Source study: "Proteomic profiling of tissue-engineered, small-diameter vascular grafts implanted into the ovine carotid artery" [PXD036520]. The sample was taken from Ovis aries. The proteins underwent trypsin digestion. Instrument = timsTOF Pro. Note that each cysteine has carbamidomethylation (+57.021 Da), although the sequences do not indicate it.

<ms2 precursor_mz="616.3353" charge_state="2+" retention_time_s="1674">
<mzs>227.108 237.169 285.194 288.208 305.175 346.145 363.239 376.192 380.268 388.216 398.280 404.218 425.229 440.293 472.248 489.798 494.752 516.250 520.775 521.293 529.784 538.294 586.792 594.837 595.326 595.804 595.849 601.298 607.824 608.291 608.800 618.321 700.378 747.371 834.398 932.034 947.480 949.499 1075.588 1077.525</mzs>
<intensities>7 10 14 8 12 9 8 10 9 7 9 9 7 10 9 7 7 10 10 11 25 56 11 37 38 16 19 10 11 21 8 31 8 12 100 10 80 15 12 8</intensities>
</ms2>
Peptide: [Carbamyl]-LKLSEELSGGR, probability 0.80 / another sequence or form, probability 0.20
Observed mass: 1230.656 Da
Labelled peaks:
b2 285.194
y4 376.192
b3-H2O 380.268
b3 398.280
y5-NH3 472.248
b10-NH3 2+ 520.775
y10-NH3 2+ 529.784
y10 2+ 538.294
y6-NH3 601.298
precursor-NH3 2+ 607.824
y6 618.321
y7 747.371
y8 834.398
y9 947.480
y10 1075.588